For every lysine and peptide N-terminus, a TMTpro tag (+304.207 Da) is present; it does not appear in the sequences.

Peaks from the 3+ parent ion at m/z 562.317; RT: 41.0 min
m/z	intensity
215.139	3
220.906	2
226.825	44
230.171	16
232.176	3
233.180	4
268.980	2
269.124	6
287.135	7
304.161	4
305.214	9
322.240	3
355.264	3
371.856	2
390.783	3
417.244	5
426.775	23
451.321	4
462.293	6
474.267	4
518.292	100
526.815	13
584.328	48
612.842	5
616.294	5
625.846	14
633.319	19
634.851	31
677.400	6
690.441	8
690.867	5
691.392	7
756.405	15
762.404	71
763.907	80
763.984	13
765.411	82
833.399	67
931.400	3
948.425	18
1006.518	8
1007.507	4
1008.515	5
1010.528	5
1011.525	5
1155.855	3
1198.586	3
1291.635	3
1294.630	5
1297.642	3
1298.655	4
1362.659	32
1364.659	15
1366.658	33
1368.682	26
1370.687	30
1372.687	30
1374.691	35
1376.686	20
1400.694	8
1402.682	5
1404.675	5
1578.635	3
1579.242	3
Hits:
1) KDAEDTLER (99%)
Theoretical neutral mass: 1683.9289 Da; Explained intensity: 36%; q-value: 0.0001; Neutral mass: 1683.929 Da
Marked peaks: {"304.161": "y2", "417.244": "y3", "518.292": "y4", "633.319": "y5", "833.399": "y7", "948.425": "y8", "426.775": "b2 2+", "462.293": "b3 2+", "526.815": "b4 2+", "584.328": "b5 2+", "634.851": "b6 2+", "691.392": "b7 2+", "287.135": "y2-NH3", "616.294": "y5-NH3", "931.400": "y8-NH3", "625.846": "b6-H2O 2+", "305.214": "tag ion"}

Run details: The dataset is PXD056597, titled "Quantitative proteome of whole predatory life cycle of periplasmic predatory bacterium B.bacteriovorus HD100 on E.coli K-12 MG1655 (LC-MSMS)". The sample is from Bdellovibrio bacteriovorus HD100. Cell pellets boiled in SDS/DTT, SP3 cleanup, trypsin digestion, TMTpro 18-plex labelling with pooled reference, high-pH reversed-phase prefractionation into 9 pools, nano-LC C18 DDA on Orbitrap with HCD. Sample details: strain: HD100 and K-12 MG1655; material: cell pellet; genotype: wild type; medium: Ca/HEPES buffer. The proteins had been digested by trypsin. The spectra were recorded on Orbitrap Fusion Lumos.